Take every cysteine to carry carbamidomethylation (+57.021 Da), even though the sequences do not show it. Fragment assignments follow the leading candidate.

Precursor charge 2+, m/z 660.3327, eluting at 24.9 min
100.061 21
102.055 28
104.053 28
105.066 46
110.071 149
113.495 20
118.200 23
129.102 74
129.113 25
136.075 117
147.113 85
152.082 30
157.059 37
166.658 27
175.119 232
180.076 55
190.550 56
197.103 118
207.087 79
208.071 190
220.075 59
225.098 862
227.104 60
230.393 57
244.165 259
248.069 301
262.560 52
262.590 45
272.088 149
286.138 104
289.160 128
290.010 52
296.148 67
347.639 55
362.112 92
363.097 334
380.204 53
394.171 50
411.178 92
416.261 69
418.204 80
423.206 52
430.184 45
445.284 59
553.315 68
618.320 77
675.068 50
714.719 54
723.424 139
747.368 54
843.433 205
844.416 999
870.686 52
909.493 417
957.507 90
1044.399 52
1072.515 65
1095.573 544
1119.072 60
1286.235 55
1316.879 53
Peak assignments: b2 (225.098), y9 (1095.573), y8 (909.493), y1 (175.119), immonium H (110.071), y6 (723.424), a2 (197.103), b3 (411.178), b2-H2O (207.087), y3 (416.261), y4 (553.315), immonium E (102.055), immonium R (129.113)
Top hit: SHWGEGLHQLR
Estimated confidence: 0.99
PTMs: none
Theoretical neutral mass: 1318.6531 Da
Precursor error: -1.7 ppm
Matched intensity: 37%
Bond coverage: 6 of 10
Residues the ladder does not order: S1-H2, G4-E5, G6-L7, Q9-L10

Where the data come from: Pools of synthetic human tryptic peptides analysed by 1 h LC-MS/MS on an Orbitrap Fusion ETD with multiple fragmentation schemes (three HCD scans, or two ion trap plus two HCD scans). The sample: run type: standard. Fragmentation type: HCD. These are synthetic peptides, not a digest.